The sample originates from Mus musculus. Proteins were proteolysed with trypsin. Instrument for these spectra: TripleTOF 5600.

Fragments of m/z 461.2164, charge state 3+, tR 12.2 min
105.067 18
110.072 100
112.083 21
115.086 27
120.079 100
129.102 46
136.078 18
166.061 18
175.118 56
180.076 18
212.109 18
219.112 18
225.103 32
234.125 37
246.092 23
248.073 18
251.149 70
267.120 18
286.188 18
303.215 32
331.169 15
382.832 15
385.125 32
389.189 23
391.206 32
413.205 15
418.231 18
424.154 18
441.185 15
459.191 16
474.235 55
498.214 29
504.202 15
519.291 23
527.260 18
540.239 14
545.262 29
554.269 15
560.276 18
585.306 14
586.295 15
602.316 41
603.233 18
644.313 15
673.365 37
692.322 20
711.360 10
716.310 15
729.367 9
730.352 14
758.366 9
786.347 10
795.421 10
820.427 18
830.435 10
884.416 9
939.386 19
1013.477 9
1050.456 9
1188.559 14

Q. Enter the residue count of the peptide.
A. 11 amino acid residues.

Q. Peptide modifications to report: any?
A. Yes, this peptide has carbamidomethylation on C4 and oxidation on M7.

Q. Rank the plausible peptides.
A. IHSC(cam)FAM(ox)TDRK
Match probability: 95%
Close rivals: -

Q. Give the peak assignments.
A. H immonium at 110.07, F immonium at 120.08, b2+ at 251.15, y1-H2O+ at 129.10, y6-CH4SO+ at 673.37, int(HSC(cam)) at 385.13, y2+ at 303.22, b4+ at 498.21, y4+ at 519.29, y2-NH3+ at 286.19, y7-CH4SO+ at 820.43, b6+ at 716.31, y7+ at 884.42

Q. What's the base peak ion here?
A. m/z 110.072: H immonium, the immonium ion of histidine.

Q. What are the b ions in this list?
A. b2, b4 and b6.

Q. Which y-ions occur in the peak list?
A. y2, y4 and y7.